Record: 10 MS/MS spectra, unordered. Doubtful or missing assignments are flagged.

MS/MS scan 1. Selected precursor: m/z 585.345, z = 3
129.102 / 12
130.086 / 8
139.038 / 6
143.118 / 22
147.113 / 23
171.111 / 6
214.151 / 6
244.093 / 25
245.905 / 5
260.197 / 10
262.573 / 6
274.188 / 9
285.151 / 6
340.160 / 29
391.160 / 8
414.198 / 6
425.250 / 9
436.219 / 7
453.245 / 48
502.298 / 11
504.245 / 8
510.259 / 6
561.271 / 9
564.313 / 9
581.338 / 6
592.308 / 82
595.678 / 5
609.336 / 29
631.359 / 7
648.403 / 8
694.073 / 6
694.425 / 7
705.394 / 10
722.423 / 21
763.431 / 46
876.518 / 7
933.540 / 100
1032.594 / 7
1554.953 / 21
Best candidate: PAGNIVGLVGIDQFLLK (prob. 99%)
PTMs: none | Share of listed intensity explained: 82% | Observed mass: 1753.013 Da
Peaks accounted for: 147.113 -> y1 +K | 260.197 -> y2 +L | 648.403 -> y5 +QFL | 763.431 -> y6 +D | 876.518 -> y7 +I | 933.540 -> y8 +G | 340.160 -> b4 | 453.245 -> b5 +I | 609.336 -> b7 +VG | 722.423 -> b8 +L | 129.102 -> y1-H2O | 130.086 -> y1-NH3 | 436.219 -> b5-NH3 | 592.308 -> b7-NH3 | 705.394 -> b8-NH3 | 425.250 -> a5 | 581.338 -> a7 | 694.425 -> a8 | 143.118 -> internal GL-CO | 171.111 -> internal GL | 244.093 -> internal DQ | 391.160 -> internal DQF | 414.198 -> internal GIDQ | 504.245 -> internal IDQF

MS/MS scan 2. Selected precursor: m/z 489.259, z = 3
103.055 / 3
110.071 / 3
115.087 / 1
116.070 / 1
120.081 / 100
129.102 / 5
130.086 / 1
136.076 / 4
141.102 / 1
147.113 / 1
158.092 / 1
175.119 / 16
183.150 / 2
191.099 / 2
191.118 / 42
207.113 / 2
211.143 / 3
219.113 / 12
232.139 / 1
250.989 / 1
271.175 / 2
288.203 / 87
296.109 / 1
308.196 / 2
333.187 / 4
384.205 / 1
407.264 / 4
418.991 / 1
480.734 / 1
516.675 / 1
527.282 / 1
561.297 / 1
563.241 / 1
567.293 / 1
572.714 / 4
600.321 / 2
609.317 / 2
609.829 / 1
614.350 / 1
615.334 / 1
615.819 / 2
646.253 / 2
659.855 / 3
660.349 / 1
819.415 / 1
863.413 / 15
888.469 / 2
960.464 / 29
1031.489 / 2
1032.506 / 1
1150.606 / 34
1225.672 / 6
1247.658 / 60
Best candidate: FAPPLVISESDLR with a sodium ion in place of a proton (+21.982 Da); the site is not settled (prob. 90%)
Observed mass: 1464.755 Da
Peaks accounted for: 175.119 -> y1 +R | 288.203 -> y2 +L | 527.282 -> y9 2+ | 1150.606 -> y10 +P | 384.205 -> y10 3+ | 1247.658 -> y11 +P | 659.855 -> y12 2+ +A | 219.113 -> b2 +FA | 158.092 -> y1-NH3 | 271.175 -> y2-NH3 | 567.293 -> y10-NH3 2+ | 615.334 -> y11-H2O 2+ | 615.819 -> y11-NH3 2+ | 191.118 -> a2 | 183.150 -> internal PL-CO | 211.143 -> internal PL | 308.196 -> internal PPL | 407.264 -> internal PPLV | 120.081 -> F immonium

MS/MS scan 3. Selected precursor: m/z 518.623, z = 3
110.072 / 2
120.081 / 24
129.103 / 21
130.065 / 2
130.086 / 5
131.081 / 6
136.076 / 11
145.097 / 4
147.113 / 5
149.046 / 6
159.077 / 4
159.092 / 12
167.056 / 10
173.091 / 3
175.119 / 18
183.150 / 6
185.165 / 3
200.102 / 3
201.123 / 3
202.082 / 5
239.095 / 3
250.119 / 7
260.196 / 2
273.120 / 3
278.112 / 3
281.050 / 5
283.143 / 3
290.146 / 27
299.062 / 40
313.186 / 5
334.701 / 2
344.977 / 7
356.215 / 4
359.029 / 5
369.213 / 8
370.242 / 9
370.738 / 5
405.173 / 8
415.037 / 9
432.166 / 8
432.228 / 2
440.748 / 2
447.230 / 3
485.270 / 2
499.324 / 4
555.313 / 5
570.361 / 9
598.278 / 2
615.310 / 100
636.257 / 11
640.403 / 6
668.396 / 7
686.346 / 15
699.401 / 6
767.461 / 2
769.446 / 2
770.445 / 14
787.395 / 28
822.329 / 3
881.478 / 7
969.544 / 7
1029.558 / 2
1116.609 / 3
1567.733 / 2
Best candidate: PSKIELVTAPLDDR (prob. 99%)
PTMs: none | Share of listed intensity explained: 43% | Observed mass: 1552.847 Da
Peaks accounted for: 175.119 -> y1 +R | 290.146 -> y2 +D | 405.173 -> y3 +D | 615.310 -> y5 +PL | 686.346 -> y6 +A | 787.395 -> y7 +T | 313.186 -> b3 +PSK | 555.313 -> b5 +IE | 668.396 -> b6 +L | 334.701 -> b6 2+ | 767.461 -> b7 +V | 273.120 -> y2-NH3 | 598.278 -> y5-NH3 | 640.403 -> a6 | 356.215 -> internal IEL | 369.213 -> internal VTAP

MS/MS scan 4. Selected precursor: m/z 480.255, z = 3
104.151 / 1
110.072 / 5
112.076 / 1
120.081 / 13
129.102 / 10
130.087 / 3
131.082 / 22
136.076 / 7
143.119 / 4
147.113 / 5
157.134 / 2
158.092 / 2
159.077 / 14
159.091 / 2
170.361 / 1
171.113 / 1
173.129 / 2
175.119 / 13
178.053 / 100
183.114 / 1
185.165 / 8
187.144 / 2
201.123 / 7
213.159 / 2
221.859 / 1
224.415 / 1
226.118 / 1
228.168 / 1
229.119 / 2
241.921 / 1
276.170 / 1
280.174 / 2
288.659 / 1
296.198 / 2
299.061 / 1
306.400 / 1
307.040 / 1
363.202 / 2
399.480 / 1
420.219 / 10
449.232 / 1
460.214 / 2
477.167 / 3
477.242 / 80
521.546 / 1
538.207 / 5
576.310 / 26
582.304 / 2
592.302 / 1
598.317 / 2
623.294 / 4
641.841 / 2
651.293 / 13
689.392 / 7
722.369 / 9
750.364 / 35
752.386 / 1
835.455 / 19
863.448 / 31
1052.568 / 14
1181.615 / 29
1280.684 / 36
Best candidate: SAVEEIVLVGGSTR with a sodium ion in place of a proton (+21.982 Da) (unlocalised) (prob. 90%)
Observed mass: 1437.743 Da
Peaks accounted for: 175.119 -> y1 +R | 276.170 -> y2 +T | 363.202 -> y3 +S | 420.219 -> y4 +G | 477.242 -> y5 +G | 576.310 -> y6 +V | 288.659 -> y6 2+ | 689.392 -> y7 +L | 1052.568 -> y10 +E[+21.9819]IV | 1181.615 -> y11 +E | 1280.684 -> y12 +V | 159.077 -> b2 +SA | 538.207 -> b5 +VEE[+21.9819] | 651.293 -> b6 +I | 750.364 -> b7 +V | 863.448 -> b8 +L | 158.092 -> y1-NH3 | 460.214 -> y5-NH3 | 582.304 -> y11-H2O 2+ | 131.082 -> a2 | 722.369 -> a7 | 835.455 -> a8 | 143.119 -> internal AV-CO | 171.113 -> internal AV | 185.165 -> internal IV-CO | 201.123 -> internal VE-CO | 213.159 -> internal IV | 229.119 -> internal VE

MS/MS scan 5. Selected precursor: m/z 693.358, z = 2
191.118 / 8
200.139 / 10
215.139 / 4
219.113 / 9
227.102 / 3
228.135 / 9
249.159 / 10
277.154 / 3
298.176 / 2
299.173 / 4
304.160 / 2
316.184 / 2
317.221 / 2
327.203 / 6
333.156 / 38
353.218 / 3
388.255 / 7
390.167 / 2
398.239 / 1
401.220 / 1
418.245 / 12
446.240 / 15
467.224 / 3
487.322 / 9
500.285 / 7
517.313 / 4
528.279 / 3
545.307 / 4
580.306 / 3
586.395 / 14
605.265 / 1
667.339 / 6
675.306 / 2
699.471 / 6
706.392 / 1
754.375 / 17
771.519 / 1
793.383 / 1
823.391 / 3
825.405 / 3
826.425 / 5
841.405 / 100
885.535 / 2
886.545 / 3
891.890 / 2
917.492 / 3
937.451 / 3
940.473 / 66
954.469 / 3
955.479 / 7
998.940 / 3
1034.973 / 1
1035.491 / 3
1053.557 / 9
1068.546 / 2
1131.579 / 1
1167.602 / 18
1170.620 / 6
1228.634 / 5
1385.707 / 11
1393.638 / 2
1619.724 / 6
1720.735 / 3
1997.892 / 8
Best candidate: FANLVSSSLYER (prob. 99%)
PTMs: none | Share of listed intensity explained: 73% | Observed mass: 1384.701 Da
Peaks accounted for: 304.160 -> y2 +ER | 467.224 -> y3 +Y | 580.306 -> y4 +L | 667.339 -> y5 +S | 754.375 -> y6 +S | 841.405 -> y7 +S | 940.473 -> y8 +V | 1053.557 -> y9 +L | 1167.602 -> y10 +N | 219.113 -> b2 +FA | 333.156 -> b3 +N | 446.240 -> b4 +L | 545.307 -> b5 +V | 823.391 -> y7-H2O | 528.279 -> b5-NH3 | 191.118 -> a2 | 418.245 -> a4 | 517.313 -> a5 | 1385.707 -> p | 200.139 -> internal NL-CO | 228.135 -> internal NL | 249.159 -> internal LY-CO | 277.154 -> internal LY | 299.173 -> internal ANL | 327.203 -> internal NLV | 398.239 -> internal ANLV

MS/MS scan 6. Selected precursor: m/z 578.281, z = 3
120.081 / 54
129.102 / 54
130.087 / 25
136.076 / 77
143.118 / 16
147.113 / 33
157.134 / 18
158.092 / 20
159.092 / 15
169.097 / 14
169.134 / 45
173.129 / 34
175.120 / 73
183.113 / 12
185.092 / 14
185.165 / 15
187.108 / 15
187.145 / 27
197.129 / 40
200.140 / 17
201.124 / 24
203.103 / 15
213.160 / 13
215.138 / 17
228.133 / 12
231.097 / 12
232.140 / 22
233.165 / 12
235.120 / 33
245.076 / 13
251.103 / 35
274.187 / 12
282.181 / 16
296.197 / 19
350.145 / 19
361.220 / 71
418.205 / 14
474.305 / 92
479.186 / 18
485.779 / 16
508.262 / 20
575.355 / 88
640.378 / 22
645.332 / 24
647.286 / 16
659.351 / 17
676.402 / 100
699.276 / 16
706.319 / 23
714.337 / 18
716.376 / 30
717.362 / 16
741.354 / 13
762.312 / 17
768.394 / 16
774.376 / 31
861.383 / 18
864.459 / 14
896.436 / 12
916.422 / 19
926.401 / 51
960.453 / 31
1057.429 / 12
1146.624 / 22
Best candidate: GGIPHDEYGMTTLSVR (prob. 99%)
PTMs: none | Share of listed intensity explained: 41% | Observed mass: 1731.821 Da
Peaks accounted for: 175.120 -> y1 +R | 274.187 -> y2 +V | 361.220 -> y3 +S | 474.305 -> y4 +L | 575.355 -> y5 +T | 676.402 -> y6 +T | 864.459 -> y8 +GM | 228.133 -> b3 +GGI | 706.319 -> b7 | 926.401 -> b9 +YG | 1057.429 -> b10 +M | 158.092 -> y1-NH3 | 200.140 -> a3 | 350.145 -> internal PHD | 479.186 -> internal PHDE | 699.276 -> internal PHDEYG | 136.076 -> Y immonium

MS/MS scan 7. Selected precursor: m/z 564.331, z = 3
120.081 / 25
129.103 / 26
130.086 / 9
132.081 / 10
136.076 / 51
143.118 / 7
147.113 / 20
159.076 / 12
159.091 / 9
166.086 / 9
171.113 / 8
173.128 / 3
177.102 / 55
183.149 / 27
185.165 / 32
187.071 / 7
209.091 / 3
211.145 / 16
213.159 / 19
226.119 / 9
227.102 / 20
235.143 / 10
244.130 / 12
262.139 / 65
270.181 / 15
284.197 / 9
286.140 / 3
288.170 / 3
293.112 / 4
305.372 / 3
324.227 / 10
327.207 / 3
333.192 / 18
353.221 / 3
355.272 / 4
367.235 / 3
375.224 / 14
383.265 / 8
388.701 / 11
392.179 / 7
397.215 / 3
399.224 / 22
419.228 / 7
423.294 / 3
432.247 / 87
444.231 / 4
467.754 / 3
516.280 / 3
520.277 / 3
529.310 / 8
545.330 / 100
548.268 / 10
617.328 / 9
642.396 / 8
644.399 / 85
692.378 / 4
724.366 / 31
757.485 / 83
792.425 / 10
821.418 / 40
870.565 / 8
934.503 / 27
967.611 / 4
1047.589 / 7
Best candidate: [+57.0215]-FKVYEPLLVLGLDK (prob. 55%) or FK[+57.0215]VYEPLLVLGLDK (prob. 15%)
Observed mass: 1689.971 Da
Peaks accounted for, assuming the first: 147.113 -> y1 +K | 262.139 -> y2 +D | 375.224 -> y3 +L | 432.247 -> y4 +G | 545.330 -> y5 +L | 644.399 -> y6 +V | 757.485 -> y7 +L | 870.565 -> y8 +L | 967.611 -> y9 +P | 333.192 -> b2 +[+57.0215]-FK | 724.366 -> b5 +VYE | 821.418 -> b6 +P | 934.503 -> b7 +L | 467.754 -> b7 2+ | 1047.589 -> b8 +L | 129.103 -> y1-H2O | 130.086 -> y1-NH3 | 244.130 -> y2-H2O | 177.102 -> a1 | 143.118 -> internal LG-CO | 171.113 -> internal LG | 183.149 -> internal PL-CO | 185.165 -> internal LV-CO | 209.091 -> internal EP-H2O | 211.145 -> internal PL | 213.159 -> internal LV | 227.102 -> internal EP | 270.181 -> internal VLG | 284.197 -> internal LGL | 286.140 -> internal GLD | 293.112 -> internal YE | 324.227 -> internal PLL | 383.265 -> internal LVLG | 392.179 -> internal VYE | 399.224 -> internal LGLD | 423.294 -> internal PLLV | 520.277 -> internal KVYE | 120.081 -> F immonium | 136.076 -> Y immonium

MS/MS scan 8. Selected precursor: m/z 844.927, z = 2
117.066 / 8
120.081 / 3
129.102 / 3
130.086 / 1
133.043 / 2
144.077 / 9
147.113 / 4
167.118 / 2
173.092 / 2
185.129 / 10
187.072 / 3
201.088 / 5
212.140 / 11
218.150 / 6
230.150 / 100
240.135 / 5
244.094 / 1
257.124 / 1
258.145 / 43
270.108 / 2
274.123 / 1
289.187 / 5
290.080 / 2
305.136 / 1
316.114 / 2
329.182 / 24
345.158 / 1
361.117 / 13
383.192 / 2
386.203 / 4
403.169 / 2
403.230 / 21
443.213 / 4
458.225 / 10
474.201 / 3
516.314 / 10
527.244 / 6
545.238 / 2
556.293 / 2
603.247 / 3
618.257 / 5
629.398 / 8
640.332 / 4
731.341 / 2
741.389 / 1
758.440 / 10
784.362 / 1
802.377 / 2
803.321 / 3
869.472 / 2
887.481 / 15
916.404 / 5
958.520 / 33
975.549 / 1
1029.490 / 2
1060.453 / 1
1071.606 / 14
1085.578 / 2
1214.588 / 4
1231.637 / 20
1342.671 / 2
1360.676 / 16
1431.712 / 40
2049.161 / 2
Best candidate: [+57.0215]-SIAEC[+57.0215]LAEELINAAK (prob. 60%)
Observed mass: 1687.839 Da
Peaks accounted for: 147.113 -> y1 +K | 218.150 -> y2 +A | 289.187 -> y3 +A | 403.230 -> y4 +N | 516.314 -> y5 +I | 629.398 -> y6 +L | 758.440 -> y7 +E | 887.481 -> y8 +E | 958.520 -> y9 +A | 1071.606 -> y10 +L | 1231.637 -> y11 +C[+57.0215] | 1360.676 -> y12 +E | 1431.712 -> y13 +A | 258.145 -> b2 +[+57.0215]-SI | 329.182 -> b3 +A | 458.225 -> b4 +E | 618.257 -> b5 +C[+57.0215] | 731.341 -> b6 +L | 802.377 -> b7 +A | 1060.453 -> b9 +EE | 129.102 -> y1-H2O | 130.086 -> y1-NH3 | 386.203 -> y4-NH3 | 869.472 -> y8-H2O | 1342.671 -> y12-H2O | 240.135 -> b2-H2O | 784.362 -> b7-H2O | 117.066 -> a1 | 230.150 -> a2 | 173.092 -> internal AE-CO | 185.129 -> internal IA | 201.088 -> internal AE | 257.124 -> internal NAA | 274.123 -> internal C[+57.0215]L | 290.080 -> internal EC[+57.0215] | 345.158 -> internal C[+57.0215]LA | 361.117 -> internal AEC[+57.0215] | 443.213 -> internal LAEE | 474.201 -> internal IAEC[+57.0215] | 133.043 -> C(cam) immonium

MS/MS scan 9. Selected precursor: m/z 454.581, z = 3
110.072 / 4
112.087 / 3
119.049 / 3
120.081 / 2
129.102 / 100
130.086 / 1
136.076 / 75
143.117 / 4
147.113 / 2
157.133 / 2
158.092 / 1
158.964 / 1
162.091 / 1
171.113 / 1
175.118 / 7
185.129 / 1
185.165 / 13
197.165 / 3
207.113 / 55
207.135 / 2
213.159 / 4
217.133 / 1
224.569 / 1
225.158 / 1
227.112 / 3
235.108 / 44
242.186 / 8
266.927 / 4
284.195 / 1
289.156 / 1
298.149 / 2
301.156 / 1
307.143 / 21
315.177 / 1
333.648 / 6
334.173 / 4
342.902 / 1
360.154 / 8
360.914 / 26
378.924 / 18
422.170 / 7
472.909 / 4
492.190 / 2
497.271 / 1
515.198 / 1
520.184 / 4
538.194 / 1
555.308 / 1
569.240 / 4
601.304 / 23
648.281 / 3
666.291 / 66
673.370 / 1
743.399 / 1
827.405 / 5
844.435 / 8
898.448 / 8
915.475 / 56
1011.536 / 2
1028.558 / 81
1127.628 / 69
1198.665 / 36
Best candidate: YAVIASRPGQSGR (prob. 99%)
PTMs: none | Share of listed intensity explained: 62% | Observed mass: 1360.721 Da
Peaks accounted for: 175.118 -> y1 +R | 601.304 -> y6 | 301.156 -> y6 2+ | 844.435 -> y8 +SR | 915.475 -> y9 +A | 1028.558 -> y10 +I | 1127.628 -> y11 +V | 1198.665 -> y12 +A | 235.108 -> b2 +YA | 334.173 -> b3 +V | 158.092 -> y1-NH3 | 827.405 -> y8-NH3 | 898.448 -> y9-NH3 | 1011.536 -> y10-NH3 | 555.308 -> y11-H2O 2+ | 207.113 -> a2 | 143.117 -> internal AV-CO | 157.133 -> internal IA-CO | 171.113 -> internal AV | 185.129 -> internal IA | 185.165 -> internal VI-CO | 213.159 -> internal VI | 284.195 -> internal AVI | 315.177 -> internal ASR | 112.087 -> R-NH3 immonium | 136.076 -> Y immonium

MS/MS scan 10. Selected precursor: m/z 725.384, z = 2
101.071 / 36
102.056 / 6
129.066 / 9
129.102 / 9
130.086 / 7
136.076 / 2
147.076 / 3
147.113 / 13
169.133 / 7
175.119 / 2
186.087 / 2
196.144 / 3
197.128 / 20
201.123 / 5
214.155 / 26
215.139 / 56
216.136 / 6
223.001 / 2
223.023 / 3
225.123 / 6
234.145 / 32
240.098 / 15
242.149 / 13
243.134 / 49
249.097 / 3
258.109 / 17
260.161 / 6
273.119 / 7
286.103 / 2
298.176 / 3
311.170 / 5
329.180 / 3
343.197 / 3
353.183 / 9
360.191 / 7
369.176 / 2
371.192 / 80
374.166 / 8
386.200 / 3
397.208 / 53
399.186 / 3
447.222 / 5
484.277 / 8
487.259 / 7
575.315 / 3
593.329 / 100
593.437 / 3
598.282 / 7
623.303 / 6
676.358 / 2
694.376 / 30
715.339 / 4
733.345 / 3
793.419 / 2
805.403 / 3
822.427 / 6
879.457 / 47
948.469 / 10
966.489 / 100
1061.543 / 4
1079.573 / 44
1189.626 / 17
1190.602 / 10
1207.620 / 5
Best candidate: LEQLSGQTPVYSK (prob. 99%)
PTMs: none | Share of listed intensity explained: 91% | Observed mass: 1448.753 Da
Peaks accounted for: 147.113 -> y1 +K | 234.145 -> y2 +S | 397.208 -> y3 +Y | 593.329 -> y5 +PV | 694.376 -> y6 +T | 822.427 -> y7 +Q | 879.457 -> y8 +G | 966.489 -> y9 +S | 1079.573 -> y10 +L | 243.134 -> b2 +LE | 371.192 -> b3 +Q | 484.277 -> b4 +L | 129.102 -> y1-H2O | 130.086 -> y1-NH3 | 216.136 -> y2-H2O | 575.315 -> y5-H2O | 805.403 -> y7-NH3 | 948.469 -> y9-H2O | 1189.626 -> y11-H2O | 1190.602 -> y11-NH3 | 225.123 -> b2-H2O | 353.183 -> b3-H2O | 215.139 -> a2 | 343.197 -> a3 | 169.133 -> internal PV-CO | 186.087 -> internal GQ | 197.128 -> internal PV | 201.123 -> internal LS | 214.155 -> internal QL-CO | 240.098 -> internal EQ-H2O | 242.149 -> internal QL | 258.109 -> internal EQ | 273.119 -> internal SGQ | 298.176 -> internal TPV | 311.170 -> internal QLS-H2O | 329.180 -> internal QLS | 360.191 -> internal PVY | 374.166 -> internal SGQT | 447.222 -> internal PVYS | 101.071 -> Q immonium | 102.056 -> E immonium | 136.076 -> Y immonium

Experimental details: The sample under study is from Verticillium dahliae JR2. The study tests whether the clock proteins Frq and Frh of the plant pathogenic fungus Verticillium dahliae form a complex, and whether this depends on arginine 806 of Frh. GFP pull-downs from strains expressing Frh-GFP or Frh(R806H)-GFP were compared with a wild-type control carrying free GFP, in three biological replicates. Proteins were proteolysed with trypsin. The peptides were measured on Q Exactive HF. Fragments with a clear isotope pattern were recalculated as singly charged ions.